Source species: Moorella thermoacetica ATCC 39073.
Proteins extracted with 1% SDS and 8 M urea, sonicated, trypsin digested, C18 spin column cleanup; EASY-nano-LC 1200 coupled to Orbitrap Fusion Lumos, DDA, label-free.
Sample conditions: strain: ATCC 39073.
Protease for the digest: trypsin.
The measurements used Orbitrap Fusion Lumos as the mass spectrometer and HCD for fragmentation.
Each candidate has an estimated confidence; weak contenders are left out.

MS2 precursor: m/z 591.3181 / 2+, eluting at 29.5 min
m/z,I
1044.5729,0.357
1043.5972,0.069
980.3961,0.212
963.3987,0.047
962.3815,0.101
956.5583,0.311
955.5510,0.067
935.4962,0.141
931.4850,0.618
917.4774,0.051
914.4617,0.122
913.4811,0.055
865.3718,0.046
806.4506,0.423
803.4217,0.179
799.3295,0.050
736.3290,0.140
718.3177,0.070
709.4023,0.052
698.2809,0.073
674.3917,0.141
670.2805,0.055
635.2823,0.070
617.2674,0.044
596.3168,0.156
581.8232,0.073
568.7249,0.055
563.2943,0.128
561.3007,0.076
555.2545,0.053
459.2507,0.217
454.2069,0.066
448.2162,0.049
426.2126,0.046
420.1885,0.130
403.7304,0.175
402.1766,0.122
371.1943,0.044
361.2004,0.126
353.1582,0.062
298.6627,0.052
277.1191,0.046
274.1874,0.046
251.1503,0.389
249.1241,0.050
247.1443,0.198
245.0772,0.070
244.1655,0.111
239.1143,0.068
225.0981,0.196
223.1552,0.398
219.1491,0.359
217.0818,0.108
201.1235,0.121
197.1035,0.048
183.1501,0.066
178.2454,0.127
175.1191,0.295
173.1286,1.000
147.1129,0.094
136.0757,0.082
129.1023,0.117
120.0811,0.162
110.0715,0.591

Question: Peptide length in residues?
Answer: Residue count: 10.

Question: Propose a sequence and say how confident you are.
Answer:
#1 HLQELLASDR: 99%

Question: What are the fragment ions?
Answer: [(931.4850, "y8+"), (110.0715, "immonium H"), (223.1552, "a2+"), (251.1503, "b2+"), (1044.5729, "y9+"), (175.1191, "y1+"), (803.4217, "y7+"), (361.2004, "b3-H2O+"), (914.4617, "y8-NH3+"), (561.3007, "y5+"), (913.4811, "y8-H2O+"), (448.2162, "y4+"), (371.1943, "LQE internal")]